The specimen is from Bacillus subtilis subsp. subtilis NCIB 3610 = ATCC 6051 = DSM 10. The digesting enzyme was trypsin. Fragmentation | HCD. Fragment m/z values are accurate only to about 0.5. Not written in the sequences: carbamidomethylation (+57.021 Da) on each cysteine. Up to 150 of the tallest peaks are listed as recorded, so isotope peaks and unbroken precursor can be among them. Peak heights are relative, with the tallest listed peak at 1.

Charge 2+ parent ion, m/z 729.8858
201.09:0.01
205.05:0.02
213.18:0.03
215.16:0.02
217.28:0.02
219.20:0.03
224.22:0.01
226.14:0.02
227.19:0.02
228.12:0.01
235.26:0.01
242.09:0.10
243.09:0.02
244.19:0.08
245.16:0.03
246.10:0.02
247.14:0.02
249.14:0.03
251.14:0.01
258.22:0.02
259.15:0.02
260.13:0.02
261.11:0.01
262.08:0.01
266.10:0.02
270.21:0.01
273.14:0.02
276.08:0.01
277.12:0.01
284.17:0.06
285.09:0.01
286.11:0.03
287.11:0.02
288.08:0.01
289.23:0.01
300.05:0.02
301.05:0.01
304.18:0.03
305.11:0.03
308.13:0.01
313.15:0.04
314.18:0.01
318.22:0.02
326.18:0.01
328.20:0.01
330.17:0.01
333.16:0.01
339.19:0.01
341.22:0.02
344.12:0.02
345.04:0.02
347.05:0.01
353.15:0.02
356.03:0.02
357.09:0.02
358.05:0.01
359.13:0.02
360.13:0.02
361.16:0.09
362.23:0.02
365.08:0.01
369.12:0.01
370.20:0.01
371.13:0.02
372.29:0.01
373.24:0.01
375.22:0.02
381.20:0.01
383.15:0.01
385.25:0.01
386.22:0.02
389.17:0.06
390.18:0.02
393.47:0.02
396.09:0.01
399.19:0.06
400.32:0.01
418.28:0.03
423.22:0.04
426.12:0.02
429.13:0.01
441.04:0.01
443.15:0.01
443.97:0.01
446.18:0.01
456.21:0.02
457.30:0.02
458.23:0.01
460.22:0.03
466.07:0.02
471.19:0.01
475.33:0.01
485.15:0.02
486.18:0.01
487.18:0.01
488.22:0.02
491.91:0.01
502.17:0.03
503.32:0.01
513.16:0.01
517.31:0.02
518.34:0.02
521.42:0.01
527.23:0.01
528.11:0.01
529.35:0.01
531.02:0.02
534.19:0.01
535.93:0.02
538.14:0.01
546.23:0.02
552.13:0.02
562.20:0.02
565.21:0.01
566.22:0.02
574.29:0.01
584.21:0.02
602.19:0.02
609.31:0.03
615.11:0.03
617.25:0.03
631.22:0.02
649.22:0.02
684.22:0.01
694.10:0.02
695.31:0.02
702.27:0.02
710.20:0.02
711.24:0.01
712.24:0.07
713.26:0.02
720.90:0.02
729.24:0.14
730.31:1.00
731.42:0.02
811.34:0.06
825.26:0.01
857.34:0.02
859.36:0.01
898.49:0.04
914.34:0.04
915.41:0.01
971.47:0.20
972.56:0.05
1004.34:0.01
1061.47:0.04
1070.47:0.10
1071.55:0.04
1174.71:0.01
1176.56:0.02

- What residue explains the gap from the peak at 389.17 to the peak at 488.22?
  The match is valine (V): gap 99.05, residue mass 99.07.

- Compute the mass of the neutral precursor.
  The expression (m/z − 1.00728) × 2 evaluates to 1457.757 Da.

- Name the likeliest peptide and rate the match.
  ALGFVGGFTGEYIK (confidence 99%)

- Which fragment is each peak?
    971.47 y9
  242.09 b3
  1070.47 y10
  361.16 a4
  389.17 b4
  972.56 y9 13C
  1071.55 y10 13C
  423.22 y3
  914.34 y8
  609.31 y5
  460.22 a5
  584.21 b7-H2O
  260.13 y2
  710.20 y6
  371.13 b4-H2O
  488.22 b5
  517.31 a6
  602.19 b7
  720.90 parent-H2O 2+
  552.13 y4
  535.93 y10 2+
  390.18 b4 13C
  857.34 y7
  527.23 b6-H2O
  915.41 y8 13C
  711.24 y6 13C
  574.29 a7

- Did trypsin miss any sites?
  None.

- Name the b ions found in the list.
  b3, b4, b5 and b7.

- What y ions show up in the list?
  y2, y3, y4, y5, y6, y7, y8, y9 and y10.

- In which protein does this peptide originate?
  1-phosphofructokinase (fruK, O31714), residues 55 to 68.